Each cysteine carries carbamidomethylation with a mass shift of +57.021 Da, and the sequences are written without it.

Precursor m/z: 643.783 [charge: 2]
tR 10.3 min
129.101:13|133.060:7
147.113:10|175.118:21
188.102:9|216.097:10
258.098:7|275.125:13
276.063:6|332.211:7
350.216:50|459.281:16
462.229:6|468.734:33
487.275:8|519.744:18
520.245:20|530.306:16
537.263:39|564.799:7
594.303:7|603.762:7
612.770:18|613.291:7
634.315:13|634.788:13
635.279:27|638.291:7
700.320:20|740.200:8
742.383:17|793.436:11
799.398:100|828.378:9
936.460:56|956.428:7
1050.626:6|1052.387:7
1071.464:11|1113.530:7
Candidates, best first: {"NTDQQSTSSYR": "very high"}
Mods: none
Monoisotopic mass: 1285.5535 Da
Intensity explained: 14%
Cleavages seen: 6 of 10
Taxon: Caenorhabditis elegans
Marked peaks: 175.118 y1 | 188.102 a2 | 216.097 b2 | 613.291 y5 | 700.320 y6 | 828.378 y7 | 956.428 y8 | 1071.464 y9

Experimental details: Organism of origin: Caenorhabditis elegans. Sample conditions: material: embryos; treatment: heat stress (26 °C); extract: GFP-Trap immunoprecipitation. The proteins had been digested by trypsin. Note that the data were acquired on Orbitrap Exploris 480 with HCD fragmentation.